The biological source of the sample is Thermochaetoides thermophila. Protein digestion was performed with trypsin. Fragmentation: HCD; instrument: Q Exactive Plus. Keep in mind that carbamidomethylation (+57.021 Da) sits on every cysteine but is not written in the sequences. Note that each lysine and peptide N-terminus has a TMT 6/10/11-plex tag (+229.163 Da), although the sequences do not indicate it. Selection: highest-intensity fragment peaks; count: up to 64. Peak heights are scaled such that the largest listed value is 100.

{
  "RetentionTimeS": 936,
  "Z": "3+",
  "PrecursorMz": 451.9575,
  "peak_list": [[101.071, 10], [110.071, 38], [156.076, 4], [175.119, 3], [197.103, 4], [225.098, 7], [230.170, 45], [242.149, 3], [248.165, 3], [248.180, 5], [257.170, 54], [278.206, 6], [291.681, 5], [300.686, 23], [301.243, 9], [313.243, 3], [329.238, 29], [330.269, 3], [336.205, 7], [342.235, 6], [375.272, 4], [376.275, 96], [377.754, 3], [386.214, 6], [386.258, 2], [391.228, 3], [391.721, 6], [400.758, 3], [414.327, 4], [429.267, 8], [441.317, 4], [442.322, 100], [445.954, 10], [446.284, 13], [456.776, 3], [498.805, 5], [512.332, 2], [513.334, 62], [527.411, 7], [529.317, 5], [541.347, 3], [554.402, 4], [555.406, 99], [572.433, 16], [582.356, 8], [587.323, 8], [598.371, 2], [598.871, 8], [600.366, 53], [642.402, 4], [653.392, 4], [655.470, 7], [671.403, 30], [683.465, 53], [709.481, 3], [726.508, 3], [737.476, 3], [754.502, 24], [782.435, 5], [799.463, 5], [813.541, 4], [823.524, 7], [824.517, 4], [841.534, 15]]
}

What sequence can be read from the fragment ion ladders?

The precursor m/z of 451.9575 at charge 3+ translates to a neutral mass of 1352.851 Da.

y series, C-terminal end first, starting from the mass of water plus a proton (19.018):
y1 376.275: +357.257 = K(+229.16)
y2 513.334: +137.059 = H
y3 600.366: +87.032 = S
y4 671.403: +71.037 = A
y5 799.463: +128.060 = Q
Last y -> MH+ (whole peptide): 554.39 = an unread stretch

The b series goes from the N-terminus, and its starting value is a proton (1.007):
b1 329.238: +328.231 = V with the terminal +229.16
b2 442.322: +113.084 = L/I
b3 555.406: +113.084 = L/I
b4 683.465: +128.059 = Q
b5 754.502: +71.037 = A
b6 841.534: +87.032 = S
Final b -> MH+ less water: 494.31 = maybe H + K(+229.16); order not shown

The matched peptide reads VLLQASHK and has a calculated mass of 1352.855 Da. The ladders do not distinguish L from I.

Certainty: 0.99
Interpreted peaks:
ion	m/z
Q immonium	101.071
H immonium	110.071
int(SH-CO)	197.103
int(SH)	225.098
cleaved tag	230.170
int(LQ)	242.149
y2 2+	257.170
y3-H2O 2+	291.681
y3 2+	300.686
a1	301.243
b1	329.238
y4 2+	336.205
y1	376.275
y5-H2O 2+	391.228
y5-NH3 2+	391.721
a2	414.327
b2	442.322
p-H2O 3+	445.954
p-NH3 3+	446.284
y6 2+	456.776
y2	513.334
a3	527.411
b3	555.406
y3-H2O	582.356
y3	600.366
y4-H2O	653.392
a4	655.470
y4	671.403
b4	683.465
a5	726.508
b5-NH3	737.476
b5	754.502
y5-NH3	782.435
y5	799.463
a6	813.541
b6-H2O	823.524
b6	841.534